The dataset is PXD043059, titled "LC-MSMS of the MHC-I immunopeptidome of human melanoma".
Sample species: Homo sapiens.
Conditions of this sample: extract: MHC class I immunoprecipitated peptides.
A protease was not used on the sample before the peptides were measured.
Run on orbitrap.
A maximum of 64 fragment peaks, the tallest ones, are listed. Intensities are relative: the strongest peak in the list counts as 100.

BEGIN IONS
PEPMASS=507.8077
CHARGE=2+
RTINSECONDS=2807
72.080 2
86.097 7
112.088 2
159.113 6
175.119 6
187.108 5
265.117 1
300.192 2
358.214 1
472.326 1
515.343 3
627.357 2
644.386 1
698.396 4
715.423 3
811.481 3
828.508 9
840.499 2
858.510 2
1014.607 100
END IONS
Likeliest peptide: SVIAEIARR
Match probability: 99%
Calculated monoisotopic mass: 1013.5982 Da; Matched intensity: 97%; From protein: Protein SLX4IP (SLX4IP, Q5VYV7); Location: 196-204; Order taken from the database: S1-V2, I6-R8
Assigned peaks:
mz,ion
1014.607,parent
828.508,y7
86.097,immonium L/I
175.119,y1
159.113,a2
187.108,b2
698.396,y6-17
811.481,y7-17
715.423,y6
515.343,y4
72.080,immonium V
840.499,b8
300.192,b3
627.357,y5-17
112.088,immonium R-17
644.386,y5
358.214,y6^2